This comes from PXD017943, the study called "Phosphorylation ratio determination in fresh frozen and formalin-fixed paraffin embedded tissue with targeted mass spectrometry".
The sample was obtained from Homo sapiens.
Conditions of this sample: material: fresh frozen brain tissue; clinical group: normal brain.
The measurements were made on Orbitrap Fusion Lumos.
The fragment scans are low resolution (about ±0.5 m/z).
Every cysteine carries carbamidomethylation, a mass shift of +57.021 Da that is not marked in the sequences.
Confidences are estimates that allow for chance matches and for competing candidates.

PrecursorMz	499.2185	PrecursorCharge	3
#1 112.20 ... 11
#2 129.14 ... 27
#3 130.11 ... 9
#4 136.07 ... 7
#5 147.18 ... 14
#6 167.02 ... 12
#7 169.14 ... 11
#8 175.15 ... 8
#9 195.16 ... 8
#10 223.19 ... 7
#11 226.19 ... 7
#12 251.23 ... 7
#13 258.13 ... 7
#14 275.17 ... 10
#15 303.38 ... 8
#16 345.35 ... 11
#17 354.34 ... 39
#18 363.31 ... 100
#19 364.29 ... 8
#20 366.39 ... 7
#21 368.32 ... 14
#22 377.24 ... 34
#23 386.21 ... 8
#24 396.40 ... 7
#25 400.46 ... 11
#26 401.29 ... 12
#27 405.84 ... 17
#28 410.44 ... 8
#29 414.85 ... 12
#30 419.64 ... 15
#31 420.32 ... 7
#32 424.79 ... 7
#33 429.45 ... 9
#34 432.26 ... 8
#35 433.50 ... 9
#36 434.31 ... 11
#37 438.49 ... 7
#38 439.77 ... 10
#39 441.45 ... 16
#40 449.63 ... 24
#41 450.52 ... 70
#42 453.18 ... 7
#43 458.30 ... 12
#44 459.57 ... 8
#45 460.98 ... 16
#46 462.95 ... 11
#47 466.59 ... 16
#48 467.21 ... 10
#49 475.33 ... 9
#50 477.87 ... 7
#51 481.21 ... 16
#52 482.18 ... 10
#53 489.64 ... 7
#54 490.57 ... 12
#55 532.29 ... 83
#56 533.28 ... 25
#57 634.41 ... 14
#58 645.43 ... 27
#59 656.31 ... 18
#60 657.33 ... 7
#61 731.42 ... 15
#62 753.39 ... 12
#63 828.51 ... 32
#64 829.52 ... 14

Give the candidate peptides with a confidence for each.
ERGDES[Phospho]PLGAEGAK [almost certain, 99%]

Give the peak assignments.
- 532.29: y6
- 377.24: b7-H3PO4²⁺
- 129.14: y1-H2O
- 645.43: y7
- 533.28: y6 13C
- 656.31: b6-H3PO4
- 147.18: y1
- 458.30: b4
- 753.39: b7-H3PO4
- 275.17: y3
- 475.33: y5
- 386.21: y4-H2O
- 657.33: b6-H3PO4 13C